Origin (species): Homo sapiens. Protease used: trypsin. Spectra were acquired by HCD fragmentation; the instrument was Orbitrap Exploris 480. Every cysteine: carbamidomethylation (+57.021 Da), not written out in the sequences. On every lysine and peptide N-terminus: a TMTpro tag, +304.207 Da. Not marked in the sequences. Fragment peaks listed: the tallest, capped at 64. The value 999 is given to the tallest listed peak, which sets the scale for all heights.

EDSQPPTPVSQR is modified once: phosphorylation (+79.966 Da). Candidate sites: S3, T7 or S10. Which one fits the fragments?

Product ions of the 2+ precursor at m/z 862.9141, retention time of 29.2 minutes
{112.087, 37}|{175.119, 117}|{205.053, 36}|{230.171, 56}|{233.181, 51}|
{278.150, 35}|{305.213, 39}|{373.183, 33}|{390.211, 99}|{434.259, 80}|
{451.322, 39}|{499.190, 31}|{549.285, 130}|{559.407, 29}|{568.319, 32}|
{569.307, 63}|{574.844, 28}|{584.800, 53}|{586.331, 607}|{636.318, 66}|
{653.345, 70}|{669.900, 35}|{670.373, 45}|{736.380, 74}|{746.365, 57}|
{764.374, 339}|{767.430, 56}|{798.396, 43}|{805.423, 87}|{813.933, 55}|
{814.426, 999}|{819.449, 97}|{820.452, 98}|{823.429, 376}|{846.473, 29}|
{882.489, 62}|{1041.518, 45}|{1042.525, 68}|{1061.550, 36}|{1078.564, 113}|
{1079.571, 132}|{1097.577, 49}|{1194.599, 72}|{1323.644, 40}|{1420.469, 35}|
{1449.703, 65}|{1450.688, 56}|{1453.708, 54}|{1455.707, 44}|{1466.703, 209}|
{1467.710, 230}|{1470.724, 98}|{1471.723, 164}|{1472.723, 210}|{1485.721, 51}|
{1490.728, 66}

The evidence from y3 at 390.211 and y5 at 586.331 fits T7 and not S10. Ion evidence (b3 at 636.318 and b4 at 764.374) fits T7, not S3. The peptide is EDSQPPT[+79.9663]PVSQR, with the modification on T7.

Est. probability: 99%
Peak labels: {"y5": 586.331, "b4": 764.374, "y10-H3PO4 isotope": 1079.571, "b2": 549.285, "y1": 175.119, "y10-H3PO4": 1078.564, "y3": 390.211, "b1": 434.259, "a4": 736.380, "b3": 636.318, "y5-NH3": 569.307, "b4-H2O": 746.365, "prec-H3PO4++": 813.933, "b7-H3PO4": 1041.518, "cleaved tag": 305.213, "imm(R-NH3)": 112.087, "y3-NH3": 373.183, "y5-H2O": 568.319}